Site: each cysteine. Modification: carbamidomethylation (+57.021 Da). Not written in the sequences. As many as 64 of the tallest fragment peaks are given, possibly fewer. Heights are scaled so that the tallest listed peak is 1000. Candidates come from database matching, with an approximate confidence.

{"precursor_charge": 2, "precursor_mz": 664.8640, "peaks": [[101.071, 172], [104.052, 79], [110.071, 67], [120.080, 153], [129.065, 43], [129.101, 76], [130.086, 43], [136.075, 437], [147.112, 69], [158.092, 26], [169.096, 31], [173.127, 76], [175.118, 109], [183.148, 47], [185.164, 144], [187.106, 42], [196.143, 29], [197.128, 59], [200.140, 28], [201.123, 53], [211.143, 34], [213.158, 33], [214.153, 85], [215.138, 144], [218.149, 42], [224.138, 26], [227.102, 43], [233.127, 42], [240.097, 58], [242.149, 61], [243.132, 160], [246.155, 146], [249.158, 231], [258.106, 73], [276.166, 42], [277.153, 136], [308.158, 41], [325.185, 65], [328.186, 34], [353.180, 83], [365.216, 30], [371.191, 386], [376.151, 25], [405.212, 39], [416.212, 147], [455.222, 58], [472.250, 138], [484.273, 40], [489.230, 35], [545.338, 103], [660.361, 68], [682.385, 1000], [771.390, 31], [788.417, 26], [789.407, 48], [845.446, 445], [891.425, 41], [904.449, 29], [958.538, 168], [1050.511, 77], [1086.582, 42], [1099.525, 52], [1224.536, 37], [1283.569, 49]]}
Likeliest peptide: IEQLYPLPEAR [firm]
Chemical formula: C61H97N15O18 | Mass error: -0.1 ppm | Intensity explained: 67% | Bonds covered: 7 of 10 | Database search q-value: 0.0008 | Precursor neutral mass: 1327.713 Da | Stretches of unproven order: I1-E2, P6-L7, P8-E9
Fragment matches:
  682.39 y6
  845.45 y7
  136.08 Y immonium
  371.19 b3
  249.16 internal LY-CO
  101.07 Q immonium
  958.54 y8
  243.13 b2
  246.16 y2
  215.14 a2
  472.25 y4
  277.15 internal LY
  175.12 y1
  214.15 internal QL-CO
  353.18 b3-H2O
  258.11 internal EQ
  242.15 internal QL
  240.10 internal EQ-H2O
  455.22 y4-NH3
  183.15 internal PL-CO
  227.10 internal PE
  1086.58 y9
  484.27 b4
  405.21 internal QLY
  211.14 internal PL
  158.09 y1-NH3

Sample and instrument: Proteolytic enzyme: trypsin. MS/MS acquired on Q Exactive. Multiply charged fragments may be listed at their singly charged m/z, since the data were charge-deconvoluted.